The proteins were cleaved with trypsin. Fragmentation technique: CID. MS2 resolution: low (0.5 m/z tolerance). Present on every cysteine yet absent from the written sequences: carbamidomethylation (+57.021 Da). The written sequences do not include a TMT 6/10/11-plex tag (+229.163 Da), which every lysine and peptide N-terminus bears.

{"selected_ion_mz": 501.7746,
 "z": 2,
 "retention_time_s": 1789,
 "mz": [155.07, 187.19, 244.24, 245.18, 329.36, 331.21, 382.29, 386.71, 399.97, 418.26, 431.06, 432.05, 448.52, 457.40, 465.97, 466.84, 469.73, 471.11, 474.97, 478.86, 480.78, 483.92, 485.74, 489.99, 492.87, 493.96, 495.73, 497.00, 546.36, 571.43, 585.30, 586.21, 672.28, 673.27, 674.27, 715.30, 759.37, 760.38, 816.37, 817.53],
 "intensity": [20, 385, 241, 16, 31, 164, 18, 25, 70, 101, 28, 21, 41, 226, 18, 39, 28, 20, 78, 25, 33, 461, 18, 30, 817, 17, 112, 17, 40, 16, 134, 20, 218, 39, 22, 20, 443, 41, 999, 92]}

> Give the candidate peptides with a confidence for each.
VQQSSGPA
P(correct): 99%

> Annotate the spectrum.
187.19,y2
244.24,y3
329.36,b1
331.21,y4
418.26,y5
457.40,b2
492.87,precursor-18^2
546.36,y6
585.30,b3
586.21,b3 iso1
672.28,b4
673.27,b4 iso1
759.37,b5
760.38,b5 iso1
816.37,b6
817.53,b6 iso1

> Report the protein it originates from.
Mitochondrial import inner membrane translocase subunit Tim10 (Timm10, P62073), residues 83 to 90.

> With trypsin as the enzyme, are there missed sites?
Count: 0.

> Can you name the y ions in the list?
y2, y3, y4, y5 and y6.